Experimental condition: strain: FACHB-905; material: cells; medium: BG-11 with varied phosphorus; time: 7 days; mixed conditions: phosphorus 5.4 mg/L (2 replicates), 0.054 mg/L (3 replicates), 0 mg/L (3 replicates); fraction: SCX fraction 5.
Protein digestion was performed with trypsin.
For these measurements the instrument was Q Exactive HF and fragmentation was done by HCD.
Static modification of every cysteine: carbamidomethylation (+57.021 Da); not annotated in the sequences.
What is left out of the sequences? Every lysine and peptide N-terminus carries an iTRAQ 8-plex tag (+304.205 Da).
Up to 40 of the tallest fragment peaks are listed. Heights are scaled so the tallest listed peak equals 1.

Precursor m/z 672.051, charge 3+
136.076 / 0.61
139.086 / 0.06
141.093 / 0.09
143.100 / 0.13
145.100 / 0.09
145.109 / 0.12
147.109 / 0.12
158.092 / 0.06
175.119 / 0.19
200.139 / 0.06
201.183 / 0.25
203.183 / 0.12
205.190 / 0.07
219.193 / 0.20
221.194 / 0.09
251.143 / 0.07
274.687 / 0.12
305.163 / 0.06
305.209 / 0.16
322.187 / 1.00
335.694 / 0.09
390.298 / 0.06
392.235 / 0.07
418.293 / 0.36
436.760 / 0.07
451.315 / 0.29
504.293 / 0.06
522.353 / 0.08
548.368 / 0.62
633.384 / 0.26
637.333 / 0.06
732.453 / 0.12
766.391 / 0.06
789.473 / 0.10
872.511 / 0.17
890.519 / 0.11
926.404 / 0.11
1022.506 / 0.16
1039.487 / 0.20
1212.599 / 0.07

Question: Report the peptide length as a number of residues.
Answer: Peptide length = 14 residues.

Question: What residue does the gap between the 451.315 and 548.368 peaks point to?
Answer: The two peaks differ by 97.053; this matches proline (P), residue mass 97.053.

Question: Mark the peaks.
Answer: 451.315 [y1 +K]; 548.368 [y2 +P]; 274.687 [y2 2+]; 418.293 [b1 +I]; 633.384 [b4 +SGA]; 732.453 [b5 +V]; 789.473 [b6 +G]; 890.519 [b7 +T]; 436.760 [y5-H2O 2+]; 872.511 [b7-H2O]; 390.298 [a1]; 136.076 [immonium Y]; 305.209 [cleaved tag]

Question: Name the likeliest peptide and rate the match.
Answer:
  ISGAVGTYANIDPK	99%